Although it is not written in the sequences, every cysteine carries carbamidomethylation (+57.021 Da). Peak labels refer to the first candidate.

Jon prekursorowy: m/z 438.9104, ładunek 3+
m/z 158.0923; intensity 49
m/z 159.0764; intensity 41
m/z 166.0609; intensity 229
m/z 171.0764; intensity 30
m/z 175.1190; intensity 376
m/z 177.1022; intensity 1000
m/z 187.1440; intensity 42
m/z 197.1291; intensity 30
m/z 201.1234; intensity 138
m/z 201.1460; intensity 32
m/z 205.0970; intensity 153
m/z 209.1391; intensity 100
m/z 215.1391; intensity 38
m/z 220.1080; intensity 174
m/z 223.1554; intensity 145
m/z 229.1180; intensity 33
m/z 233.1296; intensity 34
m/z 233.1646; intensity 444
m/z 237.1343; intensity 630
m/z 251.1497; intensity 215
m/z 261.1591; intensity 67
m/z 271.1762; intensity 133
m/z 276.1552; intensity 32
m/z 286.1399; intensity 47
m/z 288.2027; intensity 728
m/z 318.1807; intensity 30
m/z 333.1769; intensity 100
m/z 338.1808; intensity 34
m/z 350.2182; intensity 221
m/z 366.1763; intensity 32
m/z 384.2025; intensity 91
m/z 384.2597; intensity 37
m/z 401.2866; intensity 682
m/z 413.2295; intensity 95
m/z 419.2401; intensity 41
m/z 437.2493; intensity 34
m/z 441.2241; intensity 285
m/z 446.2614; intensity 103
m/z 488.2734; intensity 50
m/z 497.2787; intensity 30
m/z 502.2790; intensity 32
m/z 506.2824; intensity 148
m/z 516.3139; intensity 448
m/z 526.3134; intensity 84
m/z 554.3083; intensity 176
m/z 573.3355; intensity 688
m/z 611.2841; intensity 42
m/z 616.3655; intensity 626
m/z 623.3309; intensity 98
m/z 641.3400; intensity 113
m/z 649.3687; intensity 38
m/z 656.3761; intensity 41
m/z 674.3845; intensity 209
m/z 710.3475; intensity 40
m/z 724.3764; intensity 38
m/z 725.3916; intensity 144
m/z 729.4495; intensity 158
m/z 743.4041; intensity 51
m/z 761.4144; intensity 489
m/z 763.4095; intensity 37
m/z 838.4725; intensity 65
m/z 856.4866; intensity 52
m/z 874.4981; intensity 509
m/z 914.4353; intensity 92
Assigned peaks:
175.1190,y1 +R
288.2027,y2 +L
401.2866,y3 +I
201.1460,y3++
516.3139,y4 +D
573.3355,y5 +G
674.3845,y6 +T
761.4144,y7 +S
874.4981,y8 +I
506.2824,y9++ +H
205.0970,b2 +GF
441.2241,b4 +VH
554.3083,b5 +I
641.3400,b6 +S
914.4353,b9 +TGD
158.0923,y1-NH3
271.1762,y2-NH3
384.2597,y3-NH3
656.3761,y6-H2O
743.4041,y7-H2O
856.4866,y8-H2O
497.2787,y9-H2O++
623.3309,b6-H2O
724.3764,b7-H2O
177.1022,a2
413.2295,a4
526.3134,a5
159.0764,int. TG
201.1234,int. IS
209.1391,int. VH-CO
223.1554,int. HI-CO
229.1180,int. DI
237.1343,int. VH
251.1497,int. HI
286.1399,int. GDI
338.1808,int. HIS
350.2182,int. VHI
384.2025,int. FVH
437.2493,int. VHIS
Peptide: GFVHISTGDILR (confidence 99%)
Mods: none
Share of listed intensity explained: 76%
Bond coverage: 10 of 11
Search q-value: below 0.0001
Protein: Adenylate kinase (adk, O66490)
Protein positions: 25-36
Residues whose order the peaks leave open: G1-F2

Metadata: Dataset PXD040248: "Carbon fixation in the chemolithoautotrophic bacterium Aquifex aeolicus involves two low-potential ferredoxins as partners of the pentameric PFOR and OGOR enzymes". Species of origin: Aquifex aeolicus. Sample details: strain: VF5; material: cells; medium: SME mineral medium with thiosulfate under H2/CO2; time: late exponential phase; extract: total protein extract (5% SDS), S-Trap digestion. Proteins were subjected to digestion with trypsin. For these measurements the instrument was Q Exactive and fragmentation was done by HCD.